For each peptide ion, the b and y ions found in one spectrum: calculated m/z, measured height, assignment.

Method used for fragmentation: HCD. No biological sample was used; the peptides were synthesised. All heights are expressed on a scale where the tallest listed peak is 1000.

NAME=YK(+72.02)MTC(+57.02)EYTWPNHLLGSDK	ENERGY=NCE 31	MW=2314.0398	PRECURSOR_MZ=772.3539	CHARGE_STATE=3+
| mass/charge | abundance | Annotation |
| ----- | ----- | ----- |
| 980.5160 | 1000 | y9 |
| 364.1867 | 872 | b2 |
| 490.7616 | 321 | y9²⁺ |
| 519.2773 | 316 | y5 |
| 406.1932 | 278 | y4 |
| 147.1128 | 251 | y1 |
| 495.2272 | 248 | b3 |
| 632.3614 | 222 | y6 |
| 1267.6429 | 169 | y11 |
| 1166.5953 | 164 | y10 |
| 349.1718 | 140 | y3 |
| 385.2138 | 138 | y7²⁺ |
| 769.4203 | 133 | y7 |
| 442.2352 | 111 | y8²⁺ |
| 883.4632 | 109 | y8 |
| 1430.7063 | 108 | y12 |
| 262.1397 | 103 | y2 |
| 596.2748 | 97 | b4 |
| 583.8013 | 90 | y10²⁺ |
| 780.3781 | 41 | y13²⁺ |
| 175.0895 | 15 | y3²⁺ |
| 1084.9745 | 14 | b17²⁺ |
| 1335.5385 | 13 | b9 |
| 1559.7489 | 12 | y13 |
| 260.1423 | 10 | y5²⁺ |
| 634.3251 | 9 | y11²⁺ |
| 910.9172 | 4 | y15²⁺ |
//

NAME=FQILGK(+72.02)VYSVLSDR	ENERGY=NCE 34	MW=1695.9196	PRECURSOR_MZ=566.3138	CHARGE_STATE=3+
| mass/charge | abundance | Annotation |
| ----- | ----- | ----- |
| 676.3624 | 1000 | y6 |
| 490.2620 | 772 | y4 |
| 839.4258 | 698 | y7 |
| 276.1343 | 500 | b2 |
| 377.1779 | 385 | y3 |
| 589.3304 | 377 | y5 |
| 175.1190 | 346 | y1 |
| 389.2183 | 299 | b3 |
| 759.4399 | 228 | b6 |
| 938.4942 | 202 | y8 |
| 502.3024 | 115 | b4 |
| 858.5084 | 112 | b7 |
| 559.3239 | 80 | b5 |
| 380.2236 | 67 | b6²⁺ |
| 1195.6317 | 52 | y10 |
| 290.1459 | 32 | y2 |
| 245.6346 | 19 | y4²⁺ |
//

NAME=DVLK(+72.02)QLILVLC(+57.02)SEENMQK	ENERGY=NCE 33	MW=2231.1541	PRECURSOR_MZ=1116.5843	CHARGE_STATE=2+
| mass/charge | abundance | Annotation |
| ----- | ----- | ----- |
| 147.1128 | 1000 | y1 |
| 769.4454 | 581 | b6 |
| 215.1026 | 496 | b2 |
| 520.2548 | 466 | y4 |
| 528.3028 | 438 | b4 |
| 328.1867 | 401 | b3 |
| 649.2974 | 371 | y5 |
| 656.3614 | 304 | b5 |
| 406.2119 | 265 | y3 |
| 275.1714 | 255 | y2 |
//

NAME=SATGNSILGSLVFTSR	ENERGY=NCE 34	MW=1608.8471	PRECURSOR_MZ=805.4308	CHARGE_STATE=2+
| mass/charge | abundance | Annotation |
| ----- | ----- | ----- |
| 979.5571 | 1000 | y9 |
| 866.4730 | 904 | y8 |
| 175.1190 | 661 | y1 |
| 1092.6411 | 335 | y10 |
| 1179.6732 | 329 | y11 |
| 510.2671 | 232 | y4 |
| 1350.7375 | 161 | y13 |
| 159.0764 | 159 | b2 |
| 1293.7162 | 152 | y12 |
| 609.3355 | 119 | y5 |
| 809.4516 | 106 | y7 |
| 262.1510 | 94 | y2 |
| 722.4196 | 88 | y6 |
| 363.1987 | 54 | y3 |
| 518.2205 | 52 | b6 |
| 1348.7107 | 51 | b14 |
//

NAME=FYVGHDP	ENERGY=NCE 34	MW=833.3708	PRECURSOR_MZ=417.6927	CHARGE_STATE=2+
| mass/charge | abundance | Annotation |
| ----- | ----- | ----- |
| 425.1779 | 1000 | y4 |
| 524.2463 | 949 | y5 |
| 368.1565 | 783 | y3 |
| 116.0706 | 533 | y1 |
| 311.1390 | 475 | b2 |
| 231.0975 | 425 | y2 |
| 687.3097 | 271 | y6 |
| 604.2878 | 31 | b5 |
//

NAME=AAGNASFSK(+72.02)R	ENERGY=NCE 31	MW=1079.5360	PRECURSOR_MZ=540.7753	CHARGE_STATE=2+
| mass/charge | abundance | Annotation |
| ----- | ----- | ----- |
| 696.3675 | 1000 | y5 |
| 143.0815 | 521 | b2 |
| 938.4690 | 486 | y8 |
| 609.3355 | 478 | y4 |
| 767.4046 | 471 | y6 |
| 462.2671 | 319 | y3 |
| 175.1190 | 198 | y1 |
| 314.1459 | 163 | b4 |
| 385.1830 | 113 | b5 |
| 200.1030 | 109 | b3 |
| 881.4476 | 103 | y7 |
| 441.2274 | 64 | y7²⁺ |
| 375.2350 | 59 | y2 |
| 1009.5061 | 37 | y9 |
| 384.2060 | 8 | y6²⁺ |
| 469.7382 | 7 | y8²⁺ |
| 619.2834 | 6 | b7 |
| 472.2150 | 3 | b6 |
//

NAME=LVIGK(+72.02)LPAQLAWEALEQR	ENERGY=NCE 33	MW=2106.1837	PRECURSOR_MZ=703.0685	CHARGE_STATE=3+
| mass/charge | abundance | Annotation |
| ----- | ----- | ----- |
| 931.4632 | 1000 | y7 |
| 745.3839 | 666 | y6 |
| 616.3413 | 654 | y5 |
| 1002.5003 | 534 | y8 |
| 696.4655 | 365 | b6 |
| 583.3813 | 313 | b5 |
| 992.6139 | 278 | b9 |
| 545.3042 | 270 | y4 |
| 1115.5844 | 262 | y9 |
| 213.1598 | 260 | b2 |
| 303.1775 | 252 | y2 |
| 432.2201 | 211 | y3 |
| 175.1190 | 159 | y1 |
| 1411.7328 | 149 | y12 |
| 1176.7351 | 89 | b11 |
| 864.5553 | 79 | b8 |
| 1243.6429 | 57 | y10 |
| 432.7813 | 55 | b8²⁺ |
| 1105.6980 | 50 | b10 |
| 553.3526 | 45 | b10²⁺ |
| 326.2438 | 44 | b3 |
| 496.8106 | 41 | b9²⁺ |
| 397.2627 | 30 | b7²⁺ |
| 1314.6801 | 26 | y11 |
| 383.2653 | 24 | b4 |
| 706.3701 | 22 | y12²⁺ |
| 466.2352 | 19 | y7²⁺ |
| 793.5182 | 16 | b7 |
| 348.7364 | 14 | b6²⁺ |
//

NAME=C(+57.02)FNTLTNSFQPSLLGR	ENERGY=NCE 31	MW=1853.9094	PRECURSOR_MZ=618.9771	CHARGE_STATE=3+
| mass/charge | abundance | Annotation |
| ----- | ----- | ----- |
| 642.3933 | 1000 | y6 |
| 770.4519 | 201 | y7 |
| 321.7003 | 155 | y6²⁺ |
| 175.1190 | 112 | y1 |
| 545.3406 | 92 | y5 |
| 610.3251 | 80 | y11²⁺ |
| 523.1970 | 69 | b4 |
| 232.1404 | 67 | y2 |
| 345.2245 | 65 | y3 |
| 917.5203 | 63 | y8 |
| 422.1493 | 58 | b3 |
| 308.1064 | 53 | b2 |
| 458.3085 | 50 | y4 |
| 636.2810 | 44 | b5 |
| 737.3287 | 38 | b6 |
| 938.4036 | 32 | b8 |
| 1004.5524 | 18 | y9 |
| 851.3716 | 14 | b7 |
| 1118.5953 | 13 | y10 |
| 1085.4720 | 7 | b9 |
| 1213.5306 | 6 | b10 |
| 229.6579 | 2 | y4²⁺ |
| 1219.6429 | 1 | y11 |
//

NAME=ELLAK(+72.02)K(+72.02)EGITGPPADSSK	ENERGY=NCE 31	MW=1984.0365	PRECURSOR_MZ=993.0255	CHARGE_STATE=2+
| mass/charge | abundance | Annotation |
| ----- | ----- | ----- |
| 701.3464 | 1000 | y7 |
| 758.3679 | 955 | y8 |
| 859.4156 | 822 | y9 |
| 1029.5211 | 689 | y11 |
| 1158.5637 | 678 | y12 |
| 243.1339 | 612 | b2 |
| 1358.6798 | 610 | y13 |
| 356.2180 | 403 | b3 |
| 321.1768 | 295 | y3 |
| 436.2038 | 266 | y4 |
| 147.1128 | 263 | y1 |
| 604.2937 | 261 | y6 |
| 427.2551 | 214 | b4 |
| 627.3712 | 179 | b5 |
| 827.4873 | 164 | b6 |
| 1558.7959 | 158 | y14 |
| 972.4996 | 122 | y10 |
| 779.9016 | 115 | y14²⁺ |
| 234.1448 | 100 | y2 |
| 1742.9171 | 85 | y16 |
| 507.2409 | 78 | y5 |
| 1013.5513 | 71 | b8 |
| 1629.8330 | 69 | y15 |
| 928.5042 | 57 | y17²⁺ |
| 871.9622 | 51 | y16²⁺ |
| 691.3823 | 25 | b12²⁺ |
| 956.5299 | 20 | b7 |
| 775.4272 | 19 | b14²⁺ |
| 614.3452 | 17 | b10²⁺ |
| 1478.8101 | 14 | b13 |
//

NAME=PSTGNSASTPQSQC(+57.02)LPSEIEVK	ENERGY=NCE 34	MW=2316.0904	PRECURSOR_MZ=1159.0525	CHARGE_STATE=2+
| mass/charge | abundance | Annotation |
| ----- | ----- | ----- |
| 801.4352 | 1000 | y7 |
| 1514.7520 | 745 | y13 |
| 147.1128 | 283 | y1 |
| 1074.5499 | 269 | y9 |
| 246.1812 | 225 | y2 |
| 1289.6406 | 214 | y11 |
| 457.2041 | 194 | b5 |
| 185.0921 | 171 | b2 |
| 1702.8317 | 166 | y15 |
| 615.2733 | 164 | b7 |
| 286.1397 | 163 | b3 |
| 803.3530 | 123 | b9 |
//

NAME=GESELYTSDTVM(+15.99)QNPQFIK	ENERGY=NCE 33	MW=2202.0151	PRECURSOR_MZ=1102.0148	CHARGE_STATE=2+
| mass/charge | abundance | Annotation |
| ----- | ----- | ----- |
| 632.3766 | 1000 | y5 |
| 746.4196 | 356 | y6 |
| 187.0713 | 293 | b2 |
| 147.1128 | 270 | y1 |
| 1524.7363 | 256 | y13 |
| 407.2653 | 239 | y3 |
| 274.1034 | 197 | b3 |
| 1021.5135 | 135 | y8 |
| 1423.6886 | 129 | y12 |
| 874.4781 | 124 | y7 |
| 260.1969 | 124 | y2 |
| 780.3410 | 107 | b7 |
| 679.2933 | 107 | b6 |
//

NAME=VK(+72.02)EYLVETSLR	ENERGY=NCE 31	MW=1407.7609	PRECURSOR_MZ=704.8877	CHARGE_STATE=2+
| mass/charge | abundance | Annotation |
| ----- | ----- | ----- |
| 705.3818 | 1000 | b5 |
| 175.1190 | 225 | y1 |
| 288.2030 | 177 | y2 |
| 1109.5837 | 108 | y9 |
| 429.2344 | 81 | b3 |
| 300.1918 | 70 | b2 |
| 980.5411 | 65 | y8 |
| 817.4778 | 43 | y7 |
| 605.3253 | 33 | y5 |
| 561.2899 | 24 | b9²⁺ |
| 476.2827 | 23 | y4 |
| 933.4928 | 14 | b7 |
| 655.3535 | 12 | y10²⁺ |
| 1034.5404 | 4 | b8 |
| 490.7742 | 1 | y8²⁺ |
//